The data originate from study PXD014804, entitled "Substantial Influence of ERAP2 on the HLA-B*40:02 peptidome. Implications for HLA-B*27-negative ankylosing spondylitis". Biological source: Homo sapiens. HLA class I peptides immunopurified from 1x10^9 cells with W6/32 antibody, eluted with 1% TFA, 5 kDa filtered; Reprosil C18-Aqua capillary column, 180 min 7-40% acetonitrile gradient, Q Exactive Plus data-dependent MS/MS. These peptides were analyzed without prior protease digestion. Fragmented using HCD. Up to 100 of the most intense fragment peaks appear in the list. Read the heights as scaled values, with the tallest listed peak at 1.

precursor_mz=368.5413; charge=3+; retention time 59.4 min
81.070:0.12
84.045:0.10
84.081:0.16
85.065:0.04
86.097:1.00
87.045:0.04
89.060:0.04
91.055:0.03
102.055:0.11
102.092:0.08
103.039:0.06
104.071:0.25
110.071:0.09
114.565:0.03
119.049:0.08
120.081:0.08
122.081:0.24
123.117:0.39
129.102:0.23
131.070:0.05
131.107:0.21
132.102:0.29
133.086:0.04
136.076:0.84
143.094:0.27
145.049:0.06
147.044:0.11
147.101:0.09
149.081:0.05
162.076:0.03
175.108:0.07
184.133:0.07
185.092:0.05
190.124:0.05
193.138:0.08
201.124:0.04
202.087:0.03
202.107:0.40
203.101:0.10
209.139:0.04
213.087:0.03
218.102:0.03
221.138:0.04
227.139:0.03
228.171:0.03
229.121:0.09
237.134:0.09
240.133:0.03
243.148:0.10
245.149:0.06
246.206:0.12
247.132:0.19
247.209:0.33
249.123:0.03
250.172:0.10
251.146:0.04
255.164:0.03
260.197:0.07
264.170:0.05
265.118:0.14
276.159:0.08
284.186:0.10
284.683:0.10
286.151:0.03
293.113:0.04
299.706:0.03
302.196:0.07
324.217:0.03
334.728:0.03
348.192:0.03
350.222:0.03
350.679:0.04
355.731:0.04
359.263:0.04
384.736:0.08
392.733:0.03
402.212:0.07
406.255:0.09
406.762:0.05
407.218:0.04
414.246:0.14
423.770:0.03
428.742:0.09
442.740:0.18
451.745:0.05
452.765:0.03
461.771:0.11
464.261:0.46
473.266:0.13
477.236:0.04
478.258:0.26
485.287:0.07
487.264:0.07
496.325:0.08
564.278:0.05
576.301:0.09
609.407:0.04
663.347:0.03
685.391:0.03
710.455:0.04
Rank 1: YETTLHVKL
How sure: 99%
Modified residues: none | Backbone bonds with an ion: 7 of 8 | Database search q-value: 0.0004 | Order taken from the database: Y1-E2
Annotated peaks: {"y1 +L": 132.10, "y2 +K": 260.20, "y3 +V": 359.26, "y4 +H": 496.33, "y5 +L": 609.41, "y6 +T": 710.46, "y6++": 355.73, "y7++ +T": 406.26, "b2 +YE": 293.11, "y8-H2O++": 461.77, "a2": 265.12, "immonium E-H2O": 84.05, "immonium K-NH3": 84.08, "immonium L/I": 86.10, "immonium E": 102.06, "immonium H": 110.07, "immonium Y": 136.08}